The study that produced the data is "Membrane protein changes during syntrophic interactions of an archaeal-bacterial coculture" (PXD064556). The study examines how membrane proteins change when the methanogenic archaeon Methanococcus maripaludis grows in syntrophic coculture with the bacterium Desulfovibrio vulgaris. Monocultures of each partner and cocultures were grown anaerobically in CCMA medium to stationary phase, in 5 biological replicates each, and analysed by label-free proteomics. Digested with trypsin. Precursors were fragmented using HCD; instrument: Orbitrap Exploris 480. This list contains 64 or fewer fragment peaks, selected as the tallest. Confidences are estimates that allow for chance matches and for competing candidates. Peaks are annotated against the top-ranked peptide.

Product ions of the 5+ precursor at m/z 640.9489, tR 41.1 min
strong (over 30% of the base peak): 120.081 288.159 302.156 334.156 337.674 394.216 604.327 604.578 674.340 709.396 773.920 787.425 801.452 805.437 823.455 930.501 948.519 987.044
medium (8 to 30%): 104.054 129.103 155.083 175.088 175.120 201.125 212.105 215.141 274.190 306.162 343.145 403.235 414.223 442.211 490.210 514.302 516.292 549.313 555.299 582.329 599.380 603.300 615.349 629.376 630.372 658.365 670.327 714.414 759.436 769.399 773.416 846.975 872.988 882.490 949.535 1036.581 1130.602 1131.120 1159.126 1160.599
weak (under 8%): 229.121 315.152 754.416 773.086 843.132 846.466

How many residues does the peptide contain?
The peptide is 28 residues long.

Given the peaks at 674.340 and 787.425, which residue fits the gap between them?
Spacing 113.085 -> leucine or isoleucine (L/I), residue mass 113.084.

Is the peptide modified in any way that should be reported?
No.

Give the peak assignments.
104.054: immonium M
155.083: int PG
175.120: y1+
201.125: int LD-CO
212.105: int PGG
229.121: int LD
274.190: y2+
302.156: b5++
337.674: b6++
343.145: int PGGM
394.216: b7++
403.235: y3+
442.211: int PGGMV
555.299: int PGGMVL
582.329: y14+++
603.300: b5+
604.327: y9++
658.365: y16+++
674.340: b6+
709.396: y11++
759.436: a7+
769.399: b15-H2O++
773.086: y20+++
773.416: y20+++ M+1
773.920: y12++
787.425: b7+
805.437: y21+++
823.455: y13++
843.132: y22+++
872.988: y14++
930.501: y15++
987.044: y16++
1036.581: y17++
1130.602: y19++
1159.126: y20++

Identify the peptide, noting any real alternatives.
THHNIALPGGMVLDVVEPLRELYKDEVR
Certainty: 0.99